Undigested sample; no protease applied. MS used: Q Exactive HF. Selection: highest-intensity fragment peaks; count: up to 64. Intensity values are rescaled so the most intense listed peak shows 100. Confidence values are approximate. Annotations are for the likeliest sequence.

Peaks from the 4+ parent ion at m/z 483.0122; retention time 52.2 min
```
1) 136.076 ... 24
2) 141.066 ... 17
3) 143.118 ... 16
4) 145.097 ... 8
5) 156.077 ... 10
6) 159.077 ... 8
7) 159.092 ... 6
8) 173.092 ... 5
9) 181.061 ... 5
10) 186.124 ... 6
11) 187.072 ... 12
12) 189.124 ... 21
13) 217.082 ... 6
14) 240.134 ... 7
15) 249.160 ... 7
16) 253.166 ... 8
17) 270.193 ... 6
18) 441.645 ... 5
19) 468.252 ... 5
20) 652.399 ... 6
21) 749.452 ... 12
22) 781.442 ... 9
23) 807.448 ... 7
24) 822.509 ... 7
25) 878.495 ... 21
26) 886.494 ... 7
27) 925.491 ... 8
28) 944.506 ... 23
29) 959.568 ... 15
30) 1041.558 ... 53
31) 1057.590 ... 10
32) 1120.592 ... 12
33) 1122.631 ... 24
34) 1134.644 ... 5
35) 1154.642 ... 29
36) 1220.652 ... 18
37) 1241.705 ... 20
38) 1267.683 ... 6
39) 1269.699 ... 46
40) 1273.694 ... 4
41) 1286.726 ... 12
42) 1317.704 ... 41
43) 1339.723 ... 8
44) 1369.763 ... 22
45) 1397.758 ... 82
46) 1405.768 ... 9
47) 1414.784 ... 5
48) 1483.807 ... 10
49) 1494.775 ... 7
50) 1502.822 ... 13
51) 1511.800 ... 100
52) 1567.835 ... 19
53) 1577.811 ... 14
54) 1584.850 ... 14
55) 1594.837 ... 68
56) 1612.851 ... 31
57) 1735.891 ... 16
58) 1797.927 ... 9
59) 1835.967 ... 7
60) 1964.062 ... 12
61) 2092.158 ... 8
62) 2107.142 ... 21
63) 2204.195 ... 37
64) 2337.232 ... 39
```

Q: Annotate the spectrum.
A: 136.076 -> Y immonium, 159.092 -> W immonium, 189.124 -> y2, 253.166 -> b2-NH3, 270.193 -> b2, 822.509 -> b6, 959.568 -> b7, 1122.631 -> b8, 1241.705 -> a9, 1269.699 -> b9, 1369.763 -> a10, 1397.758 -> b10, 1483.807 -> a11, 1494.775 -> b11-NH3, 1511.800 -> b11, 1584.850 -> a12, 1594.837 -> b12-H2O, 1612.851 -> b12, 1797.927 -> b14

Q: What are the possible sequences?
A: IRPLWRHYFQNTQGL
Match probability: 0.99
Another precursor seems to contribute: ADEKKFWGKYLYEIARRHP, charge 5, m/z 482.26; its peaks: 187.072 -> b2, 749.452 -> y6, 878.495 -> y7, 1041.558 -> y8, 1154.642 -> y9, 1317.704 -> y10, 1502.822 -> y12, 1835.967 -> y14, 1964.062 -> y15, 2092.158 -> y16